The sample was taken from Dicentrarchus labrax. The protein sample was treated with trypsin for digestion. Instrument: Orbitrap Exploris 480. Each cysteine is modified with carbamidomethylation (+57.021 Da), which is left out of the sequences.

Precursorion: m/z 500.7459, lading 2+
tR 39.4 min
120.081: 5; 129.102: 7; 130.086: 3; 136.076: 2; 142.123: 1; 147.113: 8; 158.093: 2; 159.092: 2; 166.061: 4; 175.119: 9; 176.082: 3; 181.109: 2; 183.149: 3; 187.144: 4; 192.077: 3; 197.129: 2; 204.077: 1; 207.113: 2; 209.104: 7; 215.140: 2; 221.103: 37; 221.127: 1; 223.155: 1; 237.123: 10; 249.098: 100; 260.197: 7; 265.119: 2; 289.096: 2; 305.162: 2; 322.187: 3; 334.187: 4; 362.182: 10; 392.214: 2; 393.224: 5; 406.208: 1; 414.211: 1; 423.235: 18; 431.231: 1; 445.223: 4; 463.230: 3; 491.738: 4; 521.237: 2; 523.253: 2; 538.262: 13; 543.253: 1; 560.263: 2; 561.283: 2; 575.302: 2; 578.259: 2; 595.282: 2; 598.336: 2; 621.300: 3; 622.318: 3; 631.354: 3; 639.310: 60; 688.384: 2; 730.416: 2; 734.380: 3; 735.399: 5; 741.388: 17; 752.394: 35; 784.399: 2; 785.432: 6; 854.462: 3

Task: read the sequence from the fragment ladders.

The uncharged mass of the precursor at m/z 500.7459 (2+) is 999.477 Da.

With water plus a proton (19.018) as the starting point, the y ladder from the C-terminus reads:
y1 175.119: +156.101 = R
y2 322.187: +147.068 = F
y3 423.235: +101.048 = T
y4 538.262: +115.027 = D
y5 639.310: +101.048 = T
y6 752.394: +113.084 = L/I
Delta (MH+ - last y): 248.09 = a gap, perhaps M(+15.99) + T

b ions in order from the N-terminus, measured from a proton (1.007):
b2 249.098: +248.091 = a gap, perhaps M(+15.99) + T
b3 362.182: +113.084 = L/I
b4 463.230: +101.048 = T
b5 578.259: +115.029 = D
The whole peptide (MH+ - H2O) lies 404.21 above the last b ion, matching a gap, not read here

What the steps support is <248.091>LTDTFR; they leave the rest open. Any L could be I.

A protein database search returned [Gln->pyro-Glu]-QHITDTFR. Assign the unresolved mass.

248.091 = [Gln->pyro-Glu]-QH (calculated 248.091)
The peptide's calculated mass is 999.477 Da.

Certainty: 0.99
Annotated peaks: y1 +R at 175.119 | y2 +F at 322.187 | y3 +T at 423.235 | y4 +D at 538.262 | y5 +T at 639.310 | y6 +I at 752.394 | b2 +[Gln->pyro-Glu]-QH at 249.098 | b3 +I at 362.182 | b4 +T at 463.230 | b5 +D at 578.259 | y1-NH3 at 158.093 | y2-NH3 at 305.162 | y3-NH3 at 406.208 | y4-NH3 at 521.237 | y5-H2O at 621.300 | y6-H2O at 734.380 | a2 at 221.103 | a3 at 334.187 | prec-H2O++ at 491.738 | int. IT-CO at 187.144 | int. IT-H2O at 197.129 | int. IT at 215.140 | imm F at 120.081